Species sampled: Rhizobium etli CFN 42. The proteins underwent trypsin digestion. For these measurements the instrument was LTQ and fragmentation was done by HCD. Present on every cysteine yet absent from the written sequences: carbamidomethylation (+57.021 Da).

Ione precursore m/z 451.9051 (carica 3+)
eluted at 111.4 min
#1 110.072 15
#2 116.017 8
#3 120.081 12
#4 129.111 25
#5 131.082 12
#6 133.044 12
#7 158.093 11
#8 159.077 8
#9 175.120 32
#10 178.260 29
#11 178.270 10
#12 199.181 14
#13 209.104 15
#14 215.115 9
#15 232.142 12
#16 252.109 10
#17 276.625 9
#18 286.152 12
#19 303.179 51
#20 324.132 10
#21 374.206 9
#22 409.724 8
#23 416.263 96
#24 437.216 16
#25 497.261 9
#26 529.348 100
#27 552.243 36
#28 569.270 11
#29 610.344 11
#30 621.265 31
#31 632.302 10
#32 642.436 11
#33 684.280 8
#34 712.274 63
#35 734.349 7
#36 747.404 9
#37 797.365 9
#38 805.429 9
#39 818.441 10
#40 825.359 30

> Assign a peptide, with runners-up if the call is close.
#1 HADLDCILLAGR (confidence 0.99)

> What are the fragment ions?
110.07 [immonium H], 133.04 [immonium C(cam)], 158.09 [y1-NH3], 175.12 [y1], 209.10 [b2], 215.12 [y2-NH3], 232.14 [y2], 276.63 [b5^2], 286.15 [y3-NH3], 303.18 [y3], 324.13 [b3], 416.26 [y4], 437.22 [b4], 529.35 [y5], 552.24 [b5], 642.44 [y6], 684.28 [a6], 712.27 [b6], 797.37 [a7], 825.36 [b7]

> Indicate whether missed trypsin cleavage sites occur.
No, none.